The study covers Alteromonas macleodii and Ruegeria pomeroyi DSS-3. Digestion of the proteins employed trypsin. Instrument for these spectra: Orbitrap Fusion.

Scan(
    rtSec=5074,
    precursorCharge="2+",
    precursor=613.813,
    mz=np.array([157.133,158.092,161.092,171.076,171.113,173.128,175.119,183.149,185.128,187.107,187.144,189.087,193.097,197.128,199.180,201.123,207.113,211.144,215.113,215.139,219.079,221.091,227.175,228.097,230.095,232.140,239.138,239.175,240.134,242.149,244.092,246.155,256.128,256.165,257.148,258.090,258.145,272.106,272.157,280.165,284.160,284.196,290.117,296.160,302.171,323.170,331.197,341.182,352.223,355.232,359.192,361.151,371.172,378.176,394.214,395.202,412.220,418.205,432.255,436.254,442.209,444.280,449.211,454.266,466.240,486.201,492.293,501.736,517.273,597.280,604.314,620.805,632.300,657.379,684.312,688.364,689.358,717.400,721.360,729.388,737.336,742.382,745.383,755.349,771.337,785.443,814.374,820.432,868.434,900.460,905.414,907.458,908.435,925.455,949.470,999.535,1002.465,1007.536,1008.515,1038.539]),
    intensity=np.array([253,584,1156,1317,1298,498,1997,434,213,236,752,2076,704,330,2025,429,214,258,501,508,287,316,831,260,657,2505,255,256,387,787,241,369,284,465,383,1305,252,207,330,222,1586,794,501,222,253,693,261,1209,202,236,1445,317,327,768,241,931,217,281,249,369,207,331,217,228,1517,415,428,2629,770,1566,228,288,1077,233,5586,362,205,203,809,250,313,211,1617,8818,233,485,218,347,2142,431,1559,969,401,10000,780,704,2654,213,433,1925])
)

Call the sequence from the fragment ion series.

Precursor (2+) at m/z 613.813: neutral mass 1225.611 Da.

y ladder as read from the C-terminus, with water plus a proton (19.018) as the base:
y1 175.119: +156.101 = R
y2 232.140: +57.021 = G
y3 395.202: +163.062 = Y
y4 466.240: +71.038 = A
y5 597.280: +131.040 = M
y6 684.312: +87.032 = S
y7 755.349: +71.037 = A
y8 868.434: +113.085 = L/I
y9 925.455: +57.021 = G
y10 1038.539: +113.084 = L/I
The last y ion falls 188.08 short of MH+, which corresponds to possibly G + M, or S + T (order not shown)

The b series goes from the N-terminus, and its starting value is a proton (1.007):
b2 189.087: +188.080 = possibly G + M, or S + T (order not shown)
b3 302.171: +113.084 = L/I
b4 359.192: +57.021 = G

These singly charged ions give only part of the sequence: <gap 188.080>LGLASMAYGR. Read L as L or I.

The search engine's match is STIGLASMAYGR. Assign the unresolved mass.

ST weighs 188.080, for the gap of 188.080.
The peptide's calculated mass is 1225.613 Da.

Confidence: 99%
Peaks accounted for:
y1 175.119
y2 232.140
y3 395.202
y4 466.240
y5 597.280
y6 684.312
y7 755.349
y7^2+ 378.176
y8 868.434
y9 925.455
y10 1038.539
b2 189.087
b3 302.171
b4 359.192
y1-NH3 158.092
y2-NH3 215.113
y4-NH3 449.211
y7-H2O 737.336
y9-NH3 908.435
b2-H2O 171.076
b3-H2O 284.160
b4-H2O 341.182
b5-H2O 454.266
a2 161.092
a4 331.197
internal-LA-CO 157.133
internal-IG 171.113
internal-LA 185.128
internal-TI-CO 187.144
internal-YG-CO 193.097
internal-TI-H2O 197.128
internal-TI 215.139
internal-SM 219.079
internal-YG 221.091
internal-GLA 242.149
internal-ASM-H2O 272.106
internal-IGL 284.196
internal-ASM 290.117
internal-IGLA 355.232
internal-ASMA 361.151